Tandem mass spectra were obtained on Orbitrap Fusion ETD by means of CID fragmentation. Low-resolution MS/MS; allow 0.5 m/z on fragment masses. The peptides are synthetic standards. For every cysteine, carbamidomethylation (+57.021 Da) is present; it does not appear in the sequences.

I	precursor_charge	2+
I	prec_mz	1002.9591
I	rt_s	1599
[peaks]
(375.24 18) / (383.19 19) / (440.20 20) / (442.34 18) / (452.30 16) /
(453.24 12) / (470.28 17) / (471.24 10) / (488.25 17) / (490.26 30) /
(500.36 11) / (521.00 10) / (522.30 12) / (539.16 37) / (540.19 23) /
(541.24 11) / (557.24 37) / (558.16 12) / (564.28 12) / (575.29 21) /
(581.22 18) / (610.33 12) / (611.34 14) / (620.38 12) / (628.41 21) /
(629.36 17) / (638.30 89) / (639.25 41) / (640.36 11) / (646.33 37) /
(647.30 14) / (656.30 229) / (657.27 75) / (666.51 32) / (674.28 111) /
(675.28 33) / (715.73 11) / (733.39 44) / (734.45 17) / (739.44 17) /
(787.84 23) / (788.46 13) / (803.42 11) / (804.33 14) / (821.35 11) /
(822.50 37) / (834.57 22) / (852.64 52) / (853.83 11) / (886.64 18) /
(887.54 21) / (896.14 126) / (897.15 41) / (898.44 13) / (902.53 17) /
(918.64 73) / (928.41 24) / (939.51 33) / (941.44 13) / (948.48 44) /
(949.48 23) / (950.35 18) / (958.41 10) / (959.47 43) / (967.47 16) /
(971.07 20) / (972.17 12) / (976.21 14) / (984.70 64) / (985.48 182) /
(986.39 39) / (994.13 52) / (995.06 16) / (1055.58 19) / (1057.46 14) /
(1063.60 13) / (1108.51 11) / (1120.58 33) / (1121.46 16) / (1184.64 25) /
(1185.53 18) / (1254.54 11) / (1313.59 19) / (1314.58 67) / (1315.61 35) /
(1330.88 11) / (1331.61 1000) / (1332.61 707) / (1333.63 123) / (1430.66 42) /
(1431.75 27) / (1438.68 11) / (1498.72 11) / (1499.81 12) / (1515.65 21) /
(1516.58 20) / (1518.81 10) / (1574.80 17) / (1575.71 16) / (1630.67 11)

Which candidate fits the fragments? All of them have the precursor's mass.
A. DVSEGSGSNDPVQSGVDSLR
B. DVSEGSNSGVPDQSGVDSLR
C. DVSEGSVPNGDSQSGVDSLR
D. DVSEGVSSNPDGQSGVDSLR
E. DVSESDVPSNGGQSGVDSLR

C fits best.

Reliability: secure
Fragment annotation: {"y4": 490.26, "b6-H2O": 557.24, "b6-H2O iso1": 558.16, "b6": 575.29, "y6-H2O": 628.41, "b7-H2O": 656.30, "b7-H2O iso1": 657.27, "y13^2": 666.51, "b7": 674.28, "b7 iso1": 675.28, "y7": 733.39, "y7 iso1": 734.45, "y16^2": 787.84, "y18^2": 896.14, "y9": 948.48, "y9 iso1": 949.48, "precursor-H2O^2": 994.13, "y11": 1120.58, "y11 iso1": 1121.46, "y13-NH3": 1314.58, "y13-NH3 iso1": 1315.61, "y13": 1331.61, "y13 iso1": 1332.61, "y14": 1430.66, "y14 iso1": 1431.75, "b16": 1515.65, "b16 iso1": 1516.58}